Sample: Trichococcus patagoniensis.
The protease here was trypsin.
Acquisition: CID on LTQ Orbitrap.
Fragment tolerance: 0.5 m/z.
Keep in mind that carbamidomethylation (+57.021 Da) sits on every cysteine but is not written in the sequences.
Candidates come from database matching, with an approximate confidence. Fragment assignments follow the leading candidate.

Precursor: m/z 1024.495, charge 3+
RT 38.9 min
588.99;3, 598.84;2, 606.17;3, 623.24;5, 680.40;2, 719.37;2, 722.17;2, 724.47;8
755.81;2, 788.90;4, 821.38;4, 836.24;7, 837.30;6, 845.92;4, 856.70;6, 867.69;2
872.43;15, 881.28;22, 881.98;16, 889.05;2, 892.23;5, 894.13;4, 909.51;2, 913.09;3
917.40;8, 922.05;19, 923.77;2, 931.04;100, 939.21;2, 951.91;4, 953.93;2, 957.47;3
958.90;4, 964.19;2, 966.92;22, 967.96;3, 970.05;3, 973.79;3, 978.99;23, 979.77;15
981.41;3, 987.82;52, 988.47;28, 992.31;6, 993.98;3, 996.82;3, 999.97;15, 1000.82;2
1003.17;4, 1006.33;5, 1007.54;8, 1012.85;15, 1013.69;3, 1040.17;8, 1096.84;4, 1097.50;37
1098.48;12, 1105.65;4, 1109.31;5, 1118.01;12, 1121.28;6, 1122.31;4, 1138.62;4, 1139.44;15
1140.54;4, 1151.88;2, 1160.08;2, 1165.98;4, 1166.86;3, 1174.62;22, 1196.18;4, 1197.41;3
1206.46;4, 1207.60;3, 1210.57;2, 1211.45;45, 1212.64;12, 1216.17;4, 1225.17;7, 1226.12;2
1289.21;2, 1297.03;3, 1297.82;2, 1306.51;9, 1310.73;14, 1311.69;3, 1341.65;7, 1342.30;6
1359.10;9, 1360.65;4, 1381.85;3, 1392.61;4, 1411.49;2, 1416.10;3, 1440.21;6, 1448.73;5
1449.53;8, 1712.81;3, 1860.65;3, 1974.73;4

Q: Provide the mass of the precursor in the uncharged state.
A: The expression (m/z − 1.00728) × 3 evaluates to 3070.463 Da.

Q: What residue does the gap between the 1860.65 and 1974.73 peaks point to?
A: Gap: 114.08 | Match: asparagine (N) | Residue mass: 114.04

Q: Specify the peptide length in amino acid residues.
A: Residues: 26.

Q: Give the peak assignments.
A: 623.24 y5; 724.47 y6; 1097.50 y9; 1211.45 y10; 1310.73 y11; 1712.81 y15; 966.92 y17++; 1139.44 b9; 788.90 b13++; 845.92 b14++; 881.28 b15++; 1860.65 b16; 931.04 b16++; 1974.73 b17; 987.82 b17++; 1118.01 b19++; 1174.62 b20++; 1225.17 b21++; 1306.51 b22++; 1392.61 b24++; 872.43 b15-H2O++; 922.05 b16-H2O++; 978.99 b17-H2O++; 1098.48 y9 isotope; 1140.54 b9 isotope; 1212.64 y10 isotope; 1311.69 y11 isotope

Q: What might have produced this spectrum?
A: EVHHYCTLVGYGCNAVNPYLTYATIR (very strong, 99%)